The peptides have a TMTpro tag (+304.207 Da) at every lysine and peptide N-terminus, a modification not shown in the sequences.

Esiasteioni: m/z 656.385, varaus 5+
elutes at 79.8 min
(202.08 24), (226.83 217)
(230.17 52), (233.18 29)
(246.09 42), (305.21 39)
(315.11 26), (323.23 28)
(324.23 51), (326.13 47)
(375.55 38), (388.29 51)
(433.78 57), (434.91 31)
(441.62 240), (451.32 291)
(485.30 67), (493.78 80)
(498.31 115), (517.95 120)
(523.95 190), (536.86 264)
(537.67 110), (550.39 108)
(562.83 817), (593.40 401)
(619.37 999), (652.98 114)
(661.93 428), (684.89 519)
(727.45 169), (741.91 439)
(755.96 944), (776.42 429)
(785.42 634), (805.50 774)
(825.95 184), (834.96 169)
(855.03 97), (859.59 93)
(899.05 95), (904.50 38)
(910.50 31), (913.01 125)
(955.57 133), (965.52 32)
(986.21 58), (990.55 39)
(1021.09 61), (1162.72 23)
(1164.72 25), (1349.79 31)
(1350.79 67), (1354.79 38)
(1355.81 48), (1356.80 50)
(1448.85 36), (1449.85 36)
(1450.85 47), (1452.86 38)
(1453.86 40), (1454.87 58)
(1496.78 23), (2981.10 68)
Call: EKEEIMNSVVGMHLGRPVLVK, very strong
PTMs: only the fixed ones | Molecular formula: C127[13C]21H252N32[15N]6O39S2 | Taxon: Bdellovibrio bacteriovorus | Neutral mass: 3276.889 Da | Order not fixed by the main ion series: E1-K2, G15-R16, P17-L19
Peaks accounted for: [(451.32, "y1+"), (550.39, "y2+"), (859.59, "y5+"), (536.86, "y7++"), (593.40, "y8++"), (661.93, "y9++"), (441.62, "y9+++"), (727.45, "y10++"), (485.30, "y10+++"), (755.96, "y11++"), (805.50, "y12++"), (855.03, "y13++"), (955.57, "y15++"), (1021.09, "y16++"), (433.78, "b2++"), (498.31, "b3++"), (562.83, "b4++"), (619.37, "b5++"), (684.89, "b6++"), (741.91, "b7++"), (785.42, "b8++"), (834.96, "b9++"), (913.01, "b11++"), (776.42, "b8-H2O++"), (825.95, "b9-H2O++"), (904.50, "b11-NH3++"), (652.98, "p-NH3^5"), (202.08, "int(NS)"), (246.09, "int(MN)"), (326.13, "int(GMH)"), (305.21, "intact tag")]

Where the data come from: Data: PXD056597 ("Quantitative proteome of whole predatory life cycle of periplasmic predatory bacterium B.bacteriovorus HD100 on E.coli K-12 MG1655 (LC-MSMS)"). The sample material stems from Bdellovibrio bacteriovorus HD100. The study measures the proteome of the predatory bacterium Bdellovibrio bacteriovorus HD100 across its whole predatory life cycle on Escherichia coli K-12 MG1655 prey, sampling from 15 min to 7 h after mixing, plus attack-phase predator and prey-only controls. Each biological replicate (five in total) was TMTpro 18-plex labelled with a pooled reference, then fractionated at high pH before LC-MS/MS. Sample conditions: strain: HD100 and K-12 MG1655; material: cell pellet; genotype: wild type; medium: Ca/HEPES buffer. Enzyme: trypsin. Tandem mass spectra were obtained on Orbitrap Fusion Lumos.